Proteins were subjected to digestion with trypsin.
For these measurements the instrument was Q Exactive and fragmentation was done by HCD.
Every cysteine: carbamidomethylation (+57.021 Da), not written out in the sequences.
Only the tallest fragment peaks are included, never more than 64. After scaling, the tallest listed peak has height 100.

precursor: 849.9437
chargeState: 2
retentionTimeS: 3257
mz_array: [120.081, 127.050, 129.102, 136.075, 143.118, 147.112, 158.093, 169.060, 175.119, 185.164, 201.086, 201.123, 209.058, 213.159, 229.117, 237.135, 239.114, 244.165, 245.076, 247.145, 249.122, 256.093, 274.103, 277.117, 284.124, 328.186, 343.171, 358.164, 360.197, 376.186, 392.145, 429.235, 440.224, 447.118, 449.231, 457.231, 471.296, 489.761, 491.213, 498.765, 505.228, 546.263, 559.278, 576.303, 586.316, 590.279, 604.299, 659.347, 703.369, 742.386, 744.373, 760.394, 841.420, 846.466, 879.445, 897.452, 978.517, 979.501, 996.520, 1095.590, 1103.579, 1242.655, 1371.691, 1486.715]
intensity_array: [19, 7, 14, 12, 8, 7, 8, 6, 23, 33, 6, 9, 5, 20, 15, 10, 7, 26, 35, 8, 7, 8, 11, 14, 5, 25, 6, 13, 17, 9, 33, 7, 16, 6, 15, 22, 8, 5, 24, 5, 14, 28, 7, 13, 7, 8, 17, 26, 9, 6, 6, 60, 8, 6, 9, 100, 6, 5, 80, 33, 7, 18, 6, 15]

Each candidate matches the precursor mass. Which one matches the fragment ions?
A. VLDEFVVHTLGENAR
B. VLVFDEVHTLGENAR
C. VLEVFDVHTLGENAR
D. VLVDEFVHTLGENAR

Answer: A, VLDEFVVHTLGENAR.

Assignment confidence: 99%
What each peak is: 120.081 is immonium F; 158.093 is y_1-NH3; 175.119 is y_1; 185.164 is a_2; 201.123 is internal LD-CO; 213.159 is b_2; 229.117 is internal LD; 237.135 is internal VH; 239.114 is internal HT; 245.076 is internal DE; 247.145 is internal FV; 249.122 is internal EF-CO; 277.117 is internal EF; 328.186 is b_3; 343.171 is y_3-NH3; 360.197 is y_3; 376.186 is internal EFV; 392.145 is internal DEF; 429.235 is a_4; 440.224 is y_8-H2O++; 449.231 is y_8++; 457.231 is b_4; 489.761 is y_9-H2O++; 491.213 is internal DEFV; 498.765 is y_9++; 505.228 is internal LDEF; 546.263 is y_5; 576.303 is a_5; 604.299 is b_5; 659.347 is y_6; 703.369 is b_6; 742.386 is y_7-H2O; 760.394 is y_7; 841.420 is precursor-NH3++; 879.445 is y_8-H2O; 897.452 is y_8; 978.517 is y_9-H2O; 979.501 is y_9-NH3; 996.520 is y_9; 1095.590 is y_10; 1242.655 is y_11; 1371.691 is y_12; 1486.715 is y_13